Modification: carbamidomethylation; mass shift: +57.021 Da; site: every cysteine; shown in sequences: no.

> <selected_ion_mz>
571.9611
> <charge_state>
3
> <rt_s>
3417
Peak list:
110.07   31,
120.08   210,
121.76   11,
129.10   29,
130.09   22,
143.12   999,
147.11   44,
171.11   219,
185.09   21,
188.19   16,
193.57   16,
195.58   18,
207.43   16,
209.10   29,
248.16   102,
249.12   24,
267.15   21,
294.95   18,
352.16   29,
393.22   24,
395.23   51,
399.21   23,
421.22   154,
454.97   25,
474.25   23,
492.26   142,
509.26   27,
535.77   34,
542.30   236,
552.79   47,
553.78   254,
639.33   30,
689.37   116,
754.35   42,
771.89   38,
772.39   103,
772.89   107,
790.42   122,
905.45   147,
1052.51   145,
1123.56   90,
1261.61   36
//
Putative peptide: GLPSVHAFN(+0.98)TFFFTK
Assignment confidence: confident, 98%
Could also be: none in contention
Elemental formula: C84H116N18O21 | Theoretical neutral mass: 1712.8562 Da | Precursor mass error: +3.0 ppm | Matched intensity: 77% | Taxon: Homo sapiens
Assigned peaks: 147.11 is y1 | 248.16 is y2 | 395.23 is y3 | 542.30 is y4 | 689.37 is y5 | 790.42 is y6 | 905.45 is y7 | 1052.51 is y8 | 1123.56 is y9 | 772.39 is y13++ | 171.11 is b2 | 129.10 is y1-H2O | 130.09 is y1-NH3 | 143.12 is a2 | 185.09 is internal PS | 209.10 is internal HA | 249.12 is internal TF | 492.26 is internal PSVHA | 110.07 is Imm-H | 120.08 is Imm-F | 772.89 is y13++ isotope

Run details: Sample: Homo sapiens. Proteolysis: trypsin. Spectra were acquired by HCD fragmentation.